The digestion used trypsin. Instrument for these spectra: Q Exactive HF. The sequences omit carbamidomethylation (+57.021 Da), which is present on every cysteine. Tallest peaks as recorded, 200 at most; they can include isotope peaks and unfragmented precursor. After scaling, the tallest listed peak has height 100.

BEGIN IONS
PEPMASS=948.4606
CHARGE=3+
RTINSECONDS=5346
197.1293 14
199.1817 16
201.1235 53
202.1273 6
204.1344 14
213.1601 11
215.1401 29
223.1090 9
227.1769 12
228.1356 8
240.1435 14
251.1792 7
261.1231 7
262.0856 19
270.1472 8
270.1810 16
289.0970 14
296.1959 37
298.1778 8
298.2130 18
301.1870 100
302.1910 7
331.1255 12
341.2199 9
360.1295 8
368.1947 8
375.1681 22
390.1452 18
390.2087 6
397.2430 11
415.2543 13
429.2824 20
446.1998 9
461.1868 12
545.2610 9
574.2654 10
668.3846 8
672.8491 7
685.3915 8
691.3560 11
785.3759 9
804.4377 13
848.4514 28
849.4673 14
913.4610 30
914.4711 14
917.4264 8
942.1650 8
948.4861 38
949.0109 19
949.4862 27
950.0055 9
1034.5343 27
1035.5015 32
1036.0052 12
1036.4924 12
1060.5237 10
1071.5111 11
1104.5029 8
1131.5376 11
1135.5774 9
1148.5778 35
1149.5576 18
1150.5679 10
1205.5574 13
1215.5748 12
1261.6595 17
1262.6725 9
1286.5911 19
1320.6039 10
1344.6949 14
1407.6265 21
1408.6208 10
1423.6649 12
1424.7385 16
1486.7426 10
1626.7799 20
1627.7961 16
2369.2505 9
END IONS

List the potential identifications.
{"VTITCQASQDISN[+0.9840]YLNWYQQKPGK": "fairly confident"}

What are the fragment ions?
b2 201.1235; b2 iso1 202.1273; y2 204.1344; y4²⁺ 215.1401; internal LN 228.1356; internal TC 262.0856; internal CQ 289.0970; b3-H2O 296.1959; y3 301.1870; y3 iso1 302.1910; internal SQD 331.1255; internal ITC 375.1681; internal TCQ 390.1452; b4-H2O 397.2430; b4 415.2543; y4 429.2824; y6-NH3 668.3846; y6 685.3915; y7 848.4514; y8 1034.5343; y17²⁺ 1035.5015; y17²⁺ iso1 1036.0052; b10 1104.5029; y9-NH3 1131.5376; y9 1148.5778; y10 1261.6595; y10 iso1 1262.6725; b12-H2O 1286.5911; b22²⁺ 1320.6039; y11 1424.7385; y13 1626.7799; y13 iso1 1627.7961

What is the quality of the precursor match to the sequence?
Calculated m/z: 948.4605; error: +0.1 ppm.

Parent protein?
Immunoglobulin kappa variable 1-33 (IGKV1-33, P01594), residues 41 to 64.

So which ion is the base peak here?
It is y3 at m/z 301.1870: the last 3 residues (PGK), charge 1+.